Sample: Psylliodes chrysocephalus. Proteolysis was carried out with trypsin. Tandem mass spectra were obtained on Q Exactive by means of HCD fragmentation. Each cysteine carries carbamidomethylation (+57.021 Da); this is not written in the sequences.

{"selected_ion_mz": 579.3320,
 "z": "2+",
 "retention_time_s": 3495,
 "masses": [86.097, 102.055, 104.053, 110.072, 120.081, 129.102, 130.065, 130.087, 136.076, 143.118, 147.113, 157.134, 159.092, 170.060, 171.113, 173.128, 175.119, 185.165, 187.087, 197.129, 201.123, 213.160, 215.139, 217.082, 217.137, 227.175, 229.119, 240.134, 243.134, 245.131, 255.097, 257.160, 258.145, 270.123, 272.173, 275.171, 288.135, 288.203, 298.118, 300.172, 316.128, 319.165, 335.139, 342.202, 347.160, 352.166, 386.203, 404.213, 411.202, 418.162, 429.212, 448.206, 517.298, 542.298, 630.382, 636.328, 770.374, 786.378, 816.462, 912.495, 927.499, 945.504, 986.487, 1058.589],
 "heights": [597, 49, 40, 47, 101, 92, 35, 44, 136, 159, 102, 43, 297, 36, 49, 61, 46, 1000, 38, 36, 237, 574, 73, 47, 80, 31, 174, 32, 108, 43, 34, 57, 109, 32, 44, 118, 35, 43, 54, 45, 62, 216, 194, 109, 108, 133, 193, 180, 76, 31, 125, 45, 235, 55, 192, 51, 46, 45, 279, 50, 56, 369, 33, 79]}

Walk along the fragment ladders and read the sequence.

The precursor at m/z 579.3320, charge 2+, has a neutral mass of 1156.649 Da.

The y ladder begins at 19.018 (water plus a proton) and is read from the C-terminus:
y1 147.113: +128.095 = K
y2 275.171: +128.058 = Q
y3 404.213: +129.042 = E
y4 517.298: +113.085 = L/I
y5 630.382: +113.084 = L/I
y6 816.462: +186.080 = W
y7 945.504: +129.042 = E
y8 1058.589: +113.085 = L/I
Spacing between the final y ion and MH+: 99.07 = V

b ladder (N-terminus first), start = proton (1.007):
b2 213.160: +212.153 = a gap that may be L/I + V (this step gives no order)
b3 342.202: +129.042 = E

Record: peptide VLEWLIEQK, matched; mass 1156.649 Da, calculated. Caveat: nothing in these steps tells L from I.

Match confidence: confident
Peak annotations:
Imm-L/I 86.097
Imm-E 102.055
y1-H2O 129.102
y1-NH3 130.087
y1 147.113
Imm-W 159.092
a2 185.165
b2 213.160
internal LE-CO 215.139
internal LI 227.175
internal LE 243.134
y2-H2O 257.160
y2-NH3 258.145
y2 275.171
internal EW-CO 288.135
internal EW-H2O 298.118
internal WL 300.172
internal EW 316.128
b3 342.202
y3-H2O 386.203
y3 404.213
internal LEW-H2O 411.202
internal LEW 429.212
y4 517.298
internal LEWL 542.298
y5 630.382
y6 816.462
y7-H2O 927.499
y7 945.504
y8 1058.589